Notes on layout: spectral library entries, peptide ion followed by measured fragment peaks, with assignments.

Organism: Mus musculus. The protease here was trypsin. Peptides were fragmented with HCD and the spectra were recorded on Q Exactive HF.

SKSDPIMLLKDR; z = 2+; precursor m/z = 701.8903
	102.0554 [4]
	109.5052 [4]
	109.5132 [4]
	110.0715 [6]
	120.0807 [4]
	129.1024 [94]
	130.0865 [7]
	136.0761 [6]
	147.1127 [11]
	171.1129 [7]
	175.1191 [28] "y1"
	185.1652 [6]
	186.0876 [5]
	198.1236 [9] "b2-H2O"
	199.1083 [5] "b2-NH3"
	211.1430 [3] "internal PI"
	216.1343 [32] "b2"
	218.1489 [3]
	226.1213 [3]
	227.1022 [3]
	232.1402 [6]
	240.1345 [4]
	242.1490 [5]
	260.1980 [5]
	283.1414 [4]
	285.1568 [7] "b3-H2O"
	290.1465 [4] "y2"
	303.1674 [7] "b3"
	303.9619 [9]
	310.1761 [3]
	330.1300 [4]
	341.1454 [4]
	359.1575 [6]
	400.1837 [6] "b4-H2O"
	418.1918 [41] "b4"
	443.2104 [4]
	467.2537 [3]
	493.2965 [12] "y8^2"
	531.3262 [9] "y4"
	550.8091 [4] "y9^2"
	594.3280 [8] "y10^2"
	604.3396 [3]
	628.3306 [4] "b6"
	644.4108 [8] "y5"
	654.3308 [4]
	658.3728 [6] "y11^2"
	662.9996 [3]
	669.0054 [5]
	684.3672 [3]
	692.8777 [5] "precursor-H2O^2"
	693.3913 [4]
	748.8373 [6]
	749.3296 [6]
	775.4523 [16] "y6"
	812.3301 [4]
	832.4442 [4]
	846.3908 [3]
	888.5342 [7] "y7"
	929.5101 [14]
	985.5855 [100] "y8"
	1100.6217 [14] "y9"
	1170.6133 [4] "y10-NH3"
	1187.6429 [48] "y10"
	1228.6573 [4] "b11"
Conf.: secure, 99%

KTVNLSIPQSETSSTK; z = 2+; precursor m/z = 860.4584
	129.1023 [15] "y1-H2O"
	129.3914 [2]
	130.0862 [2] "y1-NH3"
	147.1121 [5] "y1"
	183.1489 [2]
	212.0411 [3]
	212.1394 [2] "b2-H2O"
	228.1341 [2] "internal NL"
	230.1489 [4] "b2"
	248.1601 [5] "y2"
	285.1924 [3]
	303.9398 [2]
	303.9726 [2]
	311.2064 [2] "b3-H2O"
	315.1656 [4] "internal TVN"
	327.2040 [3] "internal VNL"
	329.2181 [3] "b3"
	335.1910 [4] "y3"
	396.2235 [3]
	398.2375 [2]
	408.2241 [2]
	422.2259 [4] "y4"
	426.2329 [5] "b4-NH3"
	428.2505 [2] "internal TVNL"
	443.2601 [2] "b4"
	497.2735 [2]
	523.2741 [8] "y5"
	528.3544 [3]
	538.3319 [3] "b5-H2O"
	539.3210 [6] "b5-NH3"
	556.3432 [9] "b5"
	608.3384 [4]
	625.3707 [2] "b6-H2O"
	626.3512 [4] "b6-NH3"
	643.3745 [5] "b6"
	721.4273 [4]
	728.4685 [4] "a7"
	738.4517 [9] "b7-H2O"
	739.3411 [4] "y7"
	739.4650 [3]
	756.4628 [25] "b7"
	828.9335 [3]
	839.7495 [2]
	842.4447 [2]
	851.4506 [3] "precursor-H2O^2"
	851.9518 [8] "precursor-NH3^2"
	867.4058 [3] "y8"
	928.4266 [2]
	946.4439 [7] "y9-H2O"
	964.2265 [3]
	964.4565 [100] "y9"
	964.6854 [2]
	1045.5914 [11]
	1046.5789 [7]
	1047.5956 [2]
	1077.5455 [11] "y10"
	1164.5742 [29] "y11"
	1197.6395 [3] "b11"
	1277.6493 [8] "y12"
	1391.6854 [10] "y13"
	1392.7119 [8]
	1490.7598 [6] "y14"
	1491.7845 [6]
	1591.8204 [5] "y15"
Conf.: secure, 99%

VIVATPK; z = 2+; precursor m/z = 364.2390
	55.0551 [4]
	56.0503 [4]
	61.0115 [3]
	69.0707 [2]
	70.0658 [14] "imm P"
	72.0814 [62] "imm V"
	74.0607 [5] "imm T"
	84.0451 [10]
	84.0813 [21] "imm K-NH3"
	86.0909 [3]
	86.0969 [78] "imm L/I"
	86.1031 [2]
	101.0716 [3]
	101.1078 [2] "imm K"
	102.0553 [6]
	104.0531 [6]
	107.0496 [5]
	110.0715 [9]
	115.0869 [2]
	120.0811 [11]
	129.0659 [2]
	129.1023 [23] "y1-H2O"
	130.0867 [7] "y1-NH3"
	136.0761 [6]
	143.1179 [3] "internal VA-CO"
	147.1128 [11] "y1"
	160.0592 [3]
	171.1133 [4] "internal VA"
	175.1194 [7]
	185.1455 [3]
	185.1648 [100] "a2"
	185.1841 [2]
	191.1178 [3]
	193.0961 [2]
	197.1288 [3]
	199.1079 [2] "internal TP"
	201.1245 [2]
	204.1339 [3]
	213.1596 [25] "b2"
	223.1547 [3]
	226.1553 [8] "y2-H2O"
	244.1655 [57] "y2"
	272.1617 [3] "internal VAT"
	301.1871 [4]
	302.0849 [4]
	303.2127 [3]
	303.9371 [2]
	314.7052 [2] "y6^2"
	315.1650 [2]
	319.1112 [5]
	327.2018 [3] "y3-H2O"
	329.6622 [2]
	331.6900 [2]
	345.2137 [9] "y3"
	356.1595 [2]
	398.2404 [8] "y4-H2O"
	405.2238 [2]
	416.2500 [6] "y4"
	471.2933 [2]
	497.3078 [10] "y5-H2O"
	515.3187 [34] "y5"
	628.3997 [8] "y6"
	629.4116 [2]
	750.3795 [2]
Conf.: secure, 99%

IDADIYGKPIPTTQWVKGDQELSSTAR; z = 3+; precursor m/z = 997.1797
	229.1174 [13] "b2"
	283.1396 [15]
	300.1549 [10] "b3"
	301.1501 [50] "internal KGD"
	349.1858 [11] "internal YGK"
	372.1847 [11]
	372.2308 [22]
	400.2177 [14] "internal VKGD"
	401.2172 [17]
	415.1816 [51] "b4"
	500.2707 [15] "a5"
	528.2671 [13] "b5"
	559.3246 [10]
	578.2446 [18]
	585.3385 [11]
	585.8386 [17]
	596.3001 [15] "y11^2"
	634.3518 [8] "y6"
	691.3265 [13] "b6"
	713.3602 [7] "internal PTTQWV"
	891.4550 [18] "y8"
	921.1384 [9] "y25^3"
	923.4989 [9]
	952.4772 [46] "y17^2"
	964.4705 [17]
	964.9601 [11]
	1006.4849 [12] "y9"
	1057.5465 [55] "y19^2"
	1063.5028 [67] "y10"
	1080.0856 [13]
	1086.5912 [15] "b10"
	1115.6068 [12]
	1121.5830 [8] "y20^2"
	1122.1008 [9]
	1150.1029 [22] "y21^2"
	1169.6647 [53]
	1170.6681 [65]
	1172.1305 [12]
	1172.6431 [32]
	1191.5920 [44] "y11"
	1230.1466 [15]
	1231.6388 [21] "y22^2"
	1258.1670 [25]
	1258.6560 [73]
	1285.6680 [15]
	1290.6602 [21] "y12"
	1293.6774 [22]
	1294.1688 [100]
	1298.7065 [10]
	1299.7131 [22]
	1343.6989 [11]
	1346.6462 [8]
	1400.7091 [10]
	1417.6818 [11]
	1426.7886 [9]
	1427.7965 [20]
	1476.7593 [11] "y13"
	1477.7367 [9]
	1513.7864 [10] "b14"
	1514.7573 [8]
	1526.8611 [7]
	1627.9097 [9]
	1740.9943 [8]
	1903.9248 [9] "y17"
Conf.: secure, 99%

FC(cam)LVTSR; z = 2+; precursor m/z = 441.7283
	70.0655 [8]
	72.0814 [47] "imm V"
	84.0450 [6]
	84.0812 [9]
	86.0969 [46] "imm L/I"
	87.0557 [5]
	102.0549 [3]
	120.0809 [100] "imm F"
	120.0908 [3]
	129.1023 [18]
	130.0863 [8]
	136.0755 [11]
	141.0657 [3]
	147.1128 [22]
	165.1021 [41]
	175.1188 [7] "y1"
	187.1435 [7]
	191.1178 [5]
	197.1283 [28]
	200.1398 [2]
	215.1394 [15]
	217.0968 [2]
	218.1498 [16]
	219.1491 [32]
	225.1228 [7]
	226.1544 [4]
	228.1340 [2]
	233.1651 [5]
	244.1374 [3] "y2-H2O"
	244.1651 [22]
	245.1255 [3] "y2-NH3"
	246.1268 [5]
	247.1444 [11]
	250.1194 [6]
	263.6738 [2]
	272.1704 [10]
	278.1132 [7]
	278.1538 [5]
	280.1106 [6] "a2"
	291.0792 [6]
	303.9662 [3]
	304.6385 [3]
	308.1053 [18] "b2"
	330.1799 [5]
	339.1656 [12]
	341.1820 [4]
	358.2085 [8]
	363.1983 [13] "y3"
	365.2182 [15]
	421.1872 [3] "b3"
	425.1803 [3]
	431.1567 [2]
	462.2664 [26] "y4"
	502.2296 [2]
	521.2727 [10]
	522.2697 [3]
	528.2820 [7]
	575.3511 [38] "y5"
	604.2698 [2]
	625.2976 [4]
	634.3544 [8]
	642.3223 [8]
	735.3811 [11] "y6"
	782.4341 [2]
Conf.: secure, 99%

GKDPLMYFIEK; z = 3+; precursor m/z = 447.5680
	104.0531 [69] "imm M"
	116.0712 [11]
	119.0490 [6]
	120.0808 [37] "imm F"
	129.1022 [35] "y1-H2O"
	130.0862 [14] "y1-NH3"
	136.0755 [100] "imm Y"
	136.0875 [4]
	147.1125 [30] "y1"
	183.1490 [9] "internal PL-CO"
	185.6081 [4]
	186.1240 [13] "b2"
	211.1439 [14] "internal PL"
	213.0861 [11] "internal DP"
	215.1380 [6] "internal IE-CO"
	222.0936 [3]
	233.1641 [24] "internal FI-CO"
	240.1340 [11]
	242.1495 [36]
	243.1330 [6] "internal IE"
	244.1302 [4] "internal KD"
	258.1446 [43] "y2-H2O"
	261.1581 [24] "internal FI"
	266.1144 [4]
	267.1162 [17] "internal MY-CO"
	268.6561 [5] "y4^2"
	272.1220 [3]
	276.1548 [51] "y2"
	283.1421 [47] "b3-H2O"
	283.6678 [8]
	295.1102 [14] "internal MY"
	301.1495 [40] "b3"
	303.9608 [6]
	307.6700 [4]
	311.0997 [4]
	311.1379 [39] "internal YF"
	326.1707 [16] "internal DPL"
	342.1847 [5] "internal PLM"
	350.1878 [4] "y5^2"
	369.2122 [9]
	380.1914 [9] "b4-H2O"
	389.1891 [3]
	389.2399 [48] "y3"
	390.1957 [4]
	398.2027 [32] "b4"
	414.2350 [8]
	424.2213 [11] "internal YFI"
	432.1900 [9]
	442.1789 [16] "internal MYF"
	457.2108 [7] "internal DPLM"
	482.2615 [10]
	483.2897 [7] "a5"
	493.2746 [8] "b5-H2O"
	494.2624 [5] "b5-NH3"
	511.2870 [67] "b5"
	536.3070 [73] "y4"
	553.2681 [4] "internal YFIE"
	613.3077 [3]
	642.3278 [25] "b6"
	674.3499 [5]
	699.3707 [69] "y5"
	805.3889 [4] "b7"
	830.4103 [27] "y6"
	832.4083 [5]
Conf.: secure, 99%